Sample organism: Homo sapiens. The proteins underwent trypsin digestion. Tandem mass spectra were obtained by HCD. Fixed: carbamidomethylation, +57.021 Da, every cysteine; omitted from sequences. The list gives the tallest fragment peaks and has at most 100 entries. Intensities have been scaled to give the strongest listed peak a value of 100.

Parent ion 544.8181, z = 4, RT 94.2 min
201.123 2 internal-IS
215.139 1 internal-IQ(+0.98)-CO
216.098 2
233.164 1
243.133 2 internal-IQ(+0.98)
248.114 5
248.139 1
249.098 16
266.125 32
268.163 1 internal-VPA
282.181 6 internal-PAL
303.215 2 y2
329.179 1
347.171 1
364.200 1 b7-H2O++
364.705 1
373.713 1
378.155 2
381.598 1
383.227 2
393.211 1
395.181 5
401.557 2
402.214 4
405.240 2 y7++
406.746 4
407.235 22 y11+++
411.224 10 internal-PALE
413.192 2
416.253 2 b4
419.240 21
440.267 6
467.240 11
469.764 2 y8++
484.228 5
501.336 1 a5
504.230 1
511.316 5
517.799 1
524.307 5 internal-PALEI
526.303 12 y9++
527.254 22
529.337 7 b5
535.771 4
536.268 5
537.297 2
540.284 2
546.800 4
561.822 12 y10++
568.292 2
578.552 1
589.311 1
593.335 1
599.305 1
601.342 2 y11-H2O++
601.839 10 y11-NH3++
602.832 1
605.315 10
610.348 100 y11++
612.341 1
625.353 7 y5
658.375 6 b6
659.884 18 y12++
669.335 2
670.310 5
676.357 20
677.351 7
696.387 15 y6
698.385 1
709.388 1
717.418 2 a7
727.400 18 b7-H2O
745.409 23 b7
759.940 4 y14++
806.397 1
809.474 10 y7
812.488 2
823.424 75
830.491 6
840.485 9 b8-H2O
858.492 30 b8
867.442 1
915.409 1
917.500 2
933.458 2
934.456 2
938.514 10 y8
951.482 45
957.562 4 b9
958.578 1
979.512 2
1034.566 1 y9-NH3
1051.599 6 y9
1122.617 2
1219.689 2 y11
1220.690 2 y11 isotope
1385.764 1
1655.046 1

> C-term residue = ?
K, that is, lysine.

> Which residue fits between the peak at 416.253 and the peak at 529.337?
Subtraction gives 113.084, which matches the residue mass of leucine or isoleucine (L/I) (113.084).

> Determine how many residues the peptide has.
Its length is 20 residues.

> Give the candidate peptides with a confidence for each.
#1 KISSIQ(+0.98)SIVPALEIANAHRK (confidence 0.99)